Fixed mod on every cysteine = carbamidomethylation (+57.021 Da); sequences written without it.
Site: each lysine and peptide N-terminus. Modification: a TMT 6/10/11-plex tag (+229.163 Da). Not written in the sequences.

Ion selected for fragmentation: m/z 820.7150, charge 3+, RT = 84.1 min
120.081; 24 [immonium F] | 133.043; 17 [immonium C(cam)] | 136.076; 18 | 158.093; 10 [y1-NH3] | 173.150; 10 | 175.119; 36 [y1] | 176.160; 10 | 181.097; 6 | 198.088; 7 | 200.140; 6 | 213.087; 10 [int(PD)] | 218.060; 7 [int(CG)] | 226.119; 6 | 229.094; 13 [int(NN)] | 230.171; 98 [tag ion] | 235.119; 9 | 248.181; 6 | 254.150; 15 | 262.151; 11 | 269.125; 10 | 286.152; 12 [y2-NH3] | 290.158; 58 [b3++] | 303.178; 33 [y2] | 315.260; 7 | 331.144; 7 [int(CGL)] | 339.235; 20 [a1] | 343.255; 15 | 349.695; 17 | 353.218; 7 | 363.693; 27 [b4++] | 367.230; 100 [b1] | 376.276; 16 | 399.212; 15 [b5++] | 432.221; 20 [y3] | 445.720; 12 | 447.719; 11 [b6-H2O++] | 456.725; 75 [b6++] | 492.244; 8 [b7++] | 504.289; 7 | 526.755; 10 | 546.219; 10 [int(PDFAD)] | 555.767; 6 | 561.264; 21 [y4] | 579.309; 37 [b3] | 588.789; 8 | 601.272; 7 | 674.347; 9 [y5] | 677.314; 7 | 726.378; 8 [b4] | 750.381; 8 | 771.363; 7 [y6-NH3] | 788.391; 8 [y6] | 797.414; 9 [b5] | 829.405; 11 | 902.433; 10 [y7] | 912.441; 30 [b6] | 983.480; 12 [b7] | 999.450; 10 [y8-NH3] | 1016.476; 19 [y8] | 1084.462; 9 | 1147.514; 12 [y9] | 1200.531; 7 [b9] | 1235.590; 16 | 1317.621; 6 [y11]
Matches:
- HPDFADACGLMNNNIEEQR (prob. 99%)
Precursor error: +2.9 ppm | Share of listed intensity explained: 75% | Protein match: Dynamin-1-like protein (Dnm1l, Q8K1M6) | Residues: 498-516 | Residues the ladder does not order: P2-D3

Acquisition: The sample derives from Mus musculus. Experimental condition: material: spinal cord, Triton X-100 insoluble fraction; extract: 0.5% Triton X-100 insoluble fraction. Digestion protease: trypsin. Acquisition instrument: Orbitrap Fusion Lumos.